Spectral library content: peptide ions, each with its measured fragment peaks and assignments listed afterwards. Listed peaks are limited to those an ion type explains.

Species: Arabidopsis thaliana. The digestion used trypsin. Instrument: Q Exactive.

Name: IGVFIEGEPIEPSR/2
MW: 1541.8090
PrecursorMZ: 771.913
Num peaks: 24
120.081 270 immonium F
171.112 184 b2
175.119 63 y1
215.139 55 int(IE-28)
233.164 252 int(FI-28)
243.133 57 int(IE)
247.143 85 int(VF)
261.159 136 int(FI)
270.180 450 b3
304.165 257 int(GVF)
342.175 58 y3-17
359.203 445 y3
389.253 284 a4
390.202 72 int(FIE)
417.248 318 b4
488.242 63 y4
698.382 999 y6
827.427 159 y7
884.445 801 y8
995.469 81 y9-18
1013.486 998 y9
1126.572 473 y10
1273.644 316 y11
1429.711 72 y13
Est. probability: 99%

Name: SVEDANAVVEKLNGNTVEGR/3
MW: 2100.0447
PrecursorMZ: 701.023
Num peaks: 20
159.112 999 a2
187.107 304 b2
232.139 101 y2
361.180 60 y3
372.150 64 int(DANA)
544.295 78 y10^2+
658.349 103 y12^2+
658.848 107 y12^2+ iso1
707.884 148 y13^2+
732.362 110 y7
743.407 71 y14^2+
800.432 93 y15^2+
835.940 115 y16^2+
846.402 230 y8
893.458 129 y17^2+
949.467 96 y18-17^2+
957.972 334 y18^2+
1087.584 59 y10
1216.627 163 y11
1315.694 138 y12
Est. probability: 99%